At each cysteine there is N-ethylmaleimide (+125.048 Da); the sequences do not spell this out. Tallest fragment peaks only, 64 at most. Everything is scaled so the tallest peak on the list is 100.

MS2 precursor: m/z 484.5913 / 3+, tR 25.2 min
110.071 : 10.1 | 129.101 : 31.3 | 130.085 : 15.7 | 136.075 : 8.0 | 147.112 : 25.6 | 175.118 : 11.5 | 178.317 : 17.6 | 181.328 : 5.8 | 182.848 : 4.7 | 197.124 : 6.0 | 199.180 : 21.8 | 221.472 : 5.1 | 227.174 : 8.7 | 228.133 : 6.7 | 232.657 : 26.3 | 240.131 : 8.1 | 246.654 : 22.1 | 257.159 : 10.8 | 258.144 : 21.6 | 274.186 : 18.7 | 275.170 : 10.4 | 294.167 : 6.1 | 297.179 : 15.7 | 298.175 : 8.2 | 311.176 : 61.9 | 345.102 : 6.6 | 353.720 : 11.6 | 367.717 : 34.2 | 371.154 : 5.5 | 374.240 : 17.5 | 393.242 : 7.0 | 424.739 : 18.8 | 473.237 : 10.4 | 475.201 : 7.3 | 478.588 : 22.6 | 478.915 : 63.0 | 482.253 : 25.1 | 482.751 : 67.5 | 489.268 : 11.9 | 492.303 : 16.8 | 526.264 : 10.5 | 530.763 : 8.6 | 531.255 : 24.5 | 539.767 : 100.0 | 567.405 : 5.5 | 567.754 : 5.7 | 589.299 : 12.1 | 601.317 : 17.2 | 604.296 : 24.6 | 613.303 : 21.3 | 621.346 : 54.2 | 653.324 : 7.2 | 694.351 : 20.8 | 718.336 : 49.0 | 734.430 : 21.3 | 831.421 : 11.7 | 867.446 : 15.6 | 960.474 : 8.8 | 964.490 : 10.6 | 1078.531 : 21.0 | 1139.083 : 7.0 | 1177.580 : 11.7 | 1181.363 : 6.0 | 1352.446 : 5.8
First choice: HRVVELNDDVQK
Probability: 0.99
PTMs: none; Elemental formula: C61H102N20O21; Calculated mass: 1450.7528 Da; Mass error: -0.5 ppm; Neutral mass: 1450.752 Da; Order not fixed by the main ion series: H1-R2
Matched peaks:
539.767: b9++
478.915: p-NH3+++
311.176: b5++
621.346: b5+
718.336: y6+
367.717: b6++
129.101: y1-H2O+
147.112: y1+
482.253: b8++
604.296: y5+
531.255: b9-NH3++
478.588: p-H2O+++
246.654: b4++
258.144: y2-NH3+
734.430: b6+
1078.531: b9+
424.739: b7++
374.240: y3+
492.303: b4+
130.085: y1-NH3+
589.299: b10++
489.268: y4+
1177.580: b10+
831.421: y7+
257.159: y2-H2O+
275.170: y2+
110.071: H immonium
960.474: y8+
530.763: b9-H2O++
653.324: b11++
393.242: b3+
228.133: int. LN
345.102: int. NDD
294.167: b2+
197.124: b3++

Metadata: The study covers Yarrowia lipolytica and Rhodotorula toruloides. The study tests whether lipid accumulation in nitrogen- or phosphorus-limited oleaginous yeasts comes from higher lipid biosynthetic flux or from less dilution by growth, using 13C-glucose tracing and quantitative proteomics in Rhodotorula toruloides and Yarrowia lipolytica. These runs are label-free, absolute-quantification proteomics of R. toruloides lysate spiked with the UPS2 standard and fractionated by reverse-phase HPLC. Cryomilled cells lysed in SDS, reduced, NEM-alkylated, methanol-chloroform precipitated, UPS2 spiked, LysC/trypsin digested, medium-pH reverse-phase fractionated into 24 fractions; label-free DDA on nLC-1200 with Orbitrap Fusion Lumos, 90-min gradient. Recorded for this sample: strain: IFO0880; material: cells; method: label-free data-dependent acquisition, Orbitrap Fusion Lumos. The digestion used trypsin. The experiment used HCD for fragmentation.